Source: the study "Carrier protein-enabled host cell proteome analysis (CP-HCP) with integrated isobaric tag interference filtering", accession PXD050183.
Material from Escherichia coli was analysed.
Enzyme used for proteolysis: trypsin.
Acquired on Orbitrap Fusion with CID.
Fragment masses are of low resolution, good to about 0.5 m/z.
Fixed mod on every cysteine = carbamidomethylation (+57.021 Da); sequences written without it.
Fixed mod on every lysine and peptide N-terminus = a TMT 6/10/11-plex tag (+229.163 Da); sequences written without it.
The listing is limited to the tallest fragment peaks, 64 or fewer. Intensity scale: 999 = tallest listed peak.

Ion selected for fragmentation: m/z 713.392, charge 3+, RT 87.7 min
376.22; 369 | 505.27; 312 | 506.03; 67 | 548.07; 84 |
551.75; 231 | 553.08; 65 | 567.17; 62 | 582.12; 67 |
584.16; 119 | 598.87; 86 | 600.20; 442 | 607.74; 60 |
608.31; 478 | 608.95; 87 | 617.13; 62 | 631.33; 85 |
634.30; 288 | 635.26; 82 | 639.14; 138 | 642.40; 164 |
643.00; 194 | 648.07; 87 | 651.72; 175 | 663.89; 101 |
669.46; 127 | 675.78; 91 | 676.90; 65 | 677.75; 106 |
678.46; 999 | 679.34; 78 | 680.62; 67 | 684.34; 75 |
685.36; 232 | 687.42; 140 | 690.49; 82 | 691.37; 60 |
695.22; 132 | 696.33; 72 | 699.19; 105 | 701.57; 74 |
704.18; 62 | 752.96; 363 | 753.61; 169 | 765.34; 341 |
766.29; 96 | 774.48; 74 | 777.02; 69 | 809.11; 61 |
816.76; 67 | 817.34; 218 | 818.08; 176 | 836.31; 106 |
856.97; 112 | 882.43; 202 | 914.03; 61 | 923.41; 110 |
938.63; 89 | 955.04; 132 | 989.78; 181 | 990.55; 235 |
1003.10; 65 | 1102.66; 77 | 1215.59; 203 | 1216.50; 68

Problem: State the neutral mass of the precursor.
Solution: 2137.154 Da, obtained as 3 × (m/z − 1.00728).

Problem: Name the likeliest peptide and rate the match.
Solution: {"SVMDVVELISAMEEK": "99%"}

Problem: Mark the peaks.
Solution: 376.22 [y1]; 505.27 [y2]; 634.30 [y3]; 765.34 [y4]; 836.31 [y5]; 923.41 [y6]; 1102.66 [b8]; 551.75 [b8^2+]; 1215.59 [b9]; 608.31 [b9^2+]; 651.72 [b10^2+]; 687.42 [b11^2+]; 752.96 [b12^2+]; 817.34 [b13^2+]; 882.43 [b14^2+]; 643.00 [b10-18^2+]; 678.46 [b11-18^2+]; 635.26 [y3 isotope]; 766.29 [y4 isotope]; 1216.50 [b9 isotope]